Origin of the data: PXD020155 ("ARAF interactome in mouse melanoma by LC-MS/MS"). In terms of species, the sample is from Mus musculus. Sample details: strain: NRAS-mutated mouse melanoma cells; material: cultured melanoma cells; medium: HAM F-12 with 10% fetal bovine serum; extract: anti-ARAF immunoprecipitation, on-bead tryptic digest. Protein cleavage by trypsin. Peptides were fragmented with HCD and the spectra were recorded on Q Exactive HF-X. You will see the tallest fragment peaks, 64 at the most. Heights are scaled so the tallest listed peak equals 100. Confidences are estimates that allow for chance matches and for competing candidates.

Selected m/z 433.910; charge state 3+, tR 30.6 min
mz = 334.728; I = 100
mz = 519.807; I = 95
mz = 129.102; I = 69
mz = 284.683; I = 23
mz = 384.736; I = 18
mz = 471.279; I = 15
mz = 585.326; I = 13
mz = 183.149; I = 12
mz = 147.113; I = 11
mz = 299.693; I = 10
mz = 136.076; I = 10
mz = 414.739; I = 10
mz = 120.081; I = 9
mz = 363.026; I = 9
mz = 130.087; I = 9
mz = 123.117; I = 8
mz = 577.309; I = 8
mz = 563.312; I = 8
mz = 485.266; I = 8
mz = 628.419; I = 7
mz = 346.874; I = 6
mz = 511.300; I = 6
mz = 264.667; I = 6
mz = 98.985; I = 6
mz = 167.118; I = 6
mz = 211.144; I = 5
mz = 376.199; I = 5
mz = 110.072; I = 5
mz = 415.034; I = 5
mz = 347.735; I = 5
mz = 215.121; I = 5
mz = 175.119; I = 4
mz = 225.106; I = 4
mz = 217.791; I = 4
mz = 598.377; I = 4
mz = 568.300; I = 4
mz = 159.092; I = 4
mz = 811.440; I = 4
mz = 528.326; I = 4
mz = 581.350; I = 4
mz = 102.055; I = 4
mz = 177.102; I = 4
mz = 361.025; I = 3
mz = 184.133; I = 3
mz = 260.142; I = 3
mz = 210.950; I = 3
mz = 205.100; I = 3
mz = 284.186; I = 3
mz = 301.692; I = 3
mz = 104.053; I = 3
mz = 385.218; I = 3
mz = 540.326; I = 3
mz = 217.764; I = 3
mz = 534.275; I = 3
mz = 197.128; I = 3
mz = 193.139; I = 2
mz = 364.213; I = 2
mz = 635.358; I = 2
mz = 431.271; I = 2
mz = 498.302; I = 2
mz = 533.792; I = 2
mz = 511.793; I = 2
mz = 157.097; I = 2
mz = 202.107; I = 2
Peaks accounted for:
102.055,imm. E
129.102,y1-H2O+
130.087,y1-NH3+
147.113,y1+
157.097,y3-H2O++
159.092,imm. W
385.218,b3+
485.266,b7++
498.302,b4+
533.792,b8++
568.300,b9-H2O++
577.309,b9++
Possible sequences:
* RVELWREPSK, 90%
Bond coverage: 5 of 9
From protein: Multiple PDZ domain protein (Mpdz, Q8VBX6)
Organism: Mus musculus
Order not shown by the fragments: R1-E3, W5-E7